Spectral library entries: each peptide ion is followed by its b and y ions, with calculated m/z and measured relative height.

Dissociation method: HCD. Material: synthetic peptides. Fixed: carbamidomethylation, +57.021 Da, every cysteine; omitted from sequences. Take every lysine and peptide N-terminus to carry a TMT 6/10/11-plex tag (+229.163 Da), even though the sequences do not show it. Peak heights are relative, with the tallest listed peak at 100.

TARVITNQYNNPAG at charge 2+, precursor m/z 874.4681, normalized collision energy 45
147.076  9.0 y2
244.129  100.0 y3
331.218  47.8 b1
402.255  28.4 b2
493.303  35.8 b7(2+)
557.333  80.6 b8(2+)
558.356  37.3 b3
638.864  9.0 b9(2+)
657.424  13.4 b4
695.886  28.4 b10(2+)
770.509  9.0 b5
985.599  52.2 b7
1113.658  17.9 b8
1390.764  10.4 b10

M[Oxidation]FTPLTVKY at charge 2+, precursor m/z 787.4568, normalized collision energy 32
377.206  16.0 b1
475.300  1.0 y6(2+)
524.274  10.0 b2
539.339  26.0 y2
625.322  25.0 b3
638.407  12.0 y3
696.920  21.0 b8(2+)
739.455  18.0 y4
835.459  5.0 b5
852.539  5.0 y5
936.506  6.0 b6
949.592  100.0 y6
1035.575  5.0 b7
1050.640  20.0 y7
1197.708  26.0 y8

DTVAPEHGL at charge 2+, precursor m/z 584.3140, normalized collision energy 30
189.123  2.0 y2
326.182  49.0 y3
345.197  7.0 b1
446.245  5.0 b2
455.225  3.0 y4
490.256  100.0 b7(2+)
518.767  70.0 b8(2+)
545.313  20.0 b3
552.278  23.0 y5
616.350  75.0 b4
623.315  6.0 y6
713.403  4.0 b5
823.431  2.0 y8
842.446  90.0 b6

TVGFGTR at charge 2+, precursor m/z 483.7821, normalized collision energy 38
175.119  100.0 y1
276.167  3.0 y2
331.218  37.0 b1
333.188  7.0 y3
430.286  21.0 b2
480.257  7.0 y4
487.308  70.0 b3
537.278  24.0 y5
634.376  42.0 b4
636.346  29.0 y6
691.398  57.0 b5
792.445  24.0 b6

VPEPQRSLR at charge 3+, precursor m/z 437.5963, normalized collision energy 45
175.119  40.0 y1
266.172  1.0 y4(2+)
288.203  5.0 y2
329.239  100.0 b1
330.201  1.0 y5(2+)
375.235  12.0 y3
378.727  20.0 y6(2+)
426.291  4.0 b2
443.249  2.0 y7(2+)
468.777  1.0 b6(2+)
491.775  9.0 y8(2+)
555.334  17.0 b3
756.448  4.0 y6
780.445  3.0 b5
885.490  2.0 y7
982.543  1.0 y8

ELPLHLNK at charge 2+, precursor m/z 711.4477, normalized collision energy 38
359.213  100.0 b1
370.734  13.0 y4(2+)
376.276  34.0 y1
472.297  65.0 b2
475.803  11.0 y6(2+)
490.319  46.0 y2
532.345  7.0 y7(2+)
569.350  14.0 b3
603.403  46.0 y3
682.434  26.0 b4
740.462  33.0 y4
819.493  23.0 b5
853.546  8.0 y5
932.577  10.0 b6
950.598  45.0 y6
1046.620  4.0 b7
1063.682  10.0 y7

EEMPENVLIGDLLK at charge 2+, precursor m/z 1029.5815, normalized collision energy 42
359.213  40.0 b1
376.276  47.0 y1
488.255  100.0 b2
489.360  18.0 y2
602.444  29.0 y3
619.296  49.0 b3
716.349  4.0 b4
717.471  4.0 y4
774.492  18.0 y5
845.391  11.0 b5
887.576  9.0 y6
959.434  26.0 b6
1000.660  6.0 y7
1058.503  13.0 b7
1099.729  2.0 y8
1171.587  7.0 b8
1213.772  1.0 y9
1284.671  2.0 b9
1456.719  2.0 b11

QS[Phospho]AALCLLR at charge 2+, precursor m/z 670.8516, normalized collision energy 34
175.119  100.0 y1
288.203  11.0 y2
358.229  60.0 b1
401.287  13.0 y3
525.227  9.0 b2
561.318  24.0 y4
596.264  6.0 b3
667.301  28.0 b4
674.402  20.0 y5
745.439  23.0 y6
780.385  18.0 b5
816.476  66.0 y7
940.416  11.0 b6
983.474  3.0 y8
1053.500  8.0 b7
1166.584  5.0 b8

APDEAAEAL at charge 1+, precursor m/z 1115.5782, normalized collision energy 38
132.102  1.0 y1
203.139  2.0 y2
301.207  100.0 b1
398.260  3.0 b2
513.287  62.0 b3
642.330  36.0 b4
713.367  23.0 b5
784.404  14.0 b6
815.378  1.0 y8
913.446  13.0 b7
984.484  3.0 b8

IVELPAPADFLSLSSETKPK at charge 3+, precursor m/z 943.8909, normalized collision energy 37
343.254  41.0 b1
376.276  8.0 y1
415.797  4.0 y3(2+)
442.323  28.0 b2
466.321  13.0 y4(2+)
473.328  75.0 y2
530.842  4.0 y5(2+)
571.365  100.0 b3
574.358  8.0 y6(2+)
617.874  13.0 y7(2+)
674.416  9.0 y8(2+)
684.449  98.0 b4
717.932  15.0 y9(2+)
774.474  8.0 y10(2+)
781.502  10.0 b5
830.586  9.0 y3
848.008  17.0 y11(2+)
852.539  83.0 b6
905.522  4.0 y12(2+)
931.634  17.0 y4
941.040  1.0 y13(2+)
989.567  36.0 y14(2+)
1020.629  5.0 b8
1025.085  6.0 y15(2+)
1060.677  9.0 y5
1073.612  36.0 y16(2+)
1130.154  7.0 y17(2+)
1135.656  23.0 b9
1147.709  18.0 y6
1179.172  8.0 b18(2+)
1194.675  3.0 y18(2+)
1234.741  32.0 y7
1244.209  4.0 y19(2+)
1282.724  7.0 b10
1347.825  11.0 y8
1395.808  3.0 b11
1434.857  21.0 y9
1482.841  2.0 b12
1547.941  5.0 y10
1695.009  2.0 y11
1810.036  1.0 y12
1978.126  2.0 y14

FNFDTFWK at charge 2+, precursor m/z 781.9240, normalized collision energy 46
376.276  68.0 y1
377.239  68.0 b1
491.282  64.0 b2
562.355  41.0 y2
638.350  18.0 b3
709.423  13.0 y3
753.377  100.0 b4
854.425  17.0 b5
925.498  3.0 y5
1001.493  3.0 b6
1186.609  1.0 y7

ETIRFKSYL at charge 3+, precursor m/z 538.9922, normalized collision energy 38
132.102  19.0 y1
295.165  24.0 y2
359.213  43.0 b1
365.226  38.0 b4(2+)
460.260  100.0 b2
521.816  12.0 y6(2+)
573.345  42.0 b3
578.358  16.0 y7(2+)
628.882  53.0 y8(2+)
739.455  20.0 y4
876.514  9.0 b5
886.524  27.0 y5

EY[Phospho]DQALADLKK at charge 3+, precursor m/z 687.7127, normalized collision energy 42
359.213  33.0 b1
367.270  6.0 y2(2+)
376.276  52.0 y1
423.812  100.0 y3(2+)
481.326  13.0 y4(2+)
516.845  14.0 y5(2+)
573.387  11.0 y6(2+)
602.242  9.0 b2
608.905  6.0 y7(2+)
672.934  16.0 y8(2+)
717.269  53.0 b3
730.448  3.0 y9(2+)
733.534  9.0 y2
843.431  4.0 b10(2+)
845.328  22.0 b4
846.618  11.0 y3
851.963  3.0 y10(2+)
916.365  23.0 b5
961.645  9.0 y4
1029.449  11.0 b6
1032.682  15.0 y5
1100.486  6.0 b7
1145.766  5.0 y6
1215.513  17.0 b8
1216.803  4.0 y7
1328.597  3.0 b9

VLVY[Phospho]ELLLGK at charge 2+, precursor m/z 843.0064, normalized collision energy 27
329.239  96.0 b1
376.276  42.0 y1
433.297  100.0 y2
442.323  58.0 b2
541.391  32.0 b3
546.381  53.0 y3
659.465  22.0 y4
772.549  20.0 y5
784.421  9.0 b4
901.592  13.0 y6
913.463  16.0 b5
1026.547  24.0 b6
1139.631  33.0 b7
1144.622  21.0 y7
1243.690  26.0 y8
1252.716  30.0 b8
1309.737  7.0 b9
1356.774  46.0 y9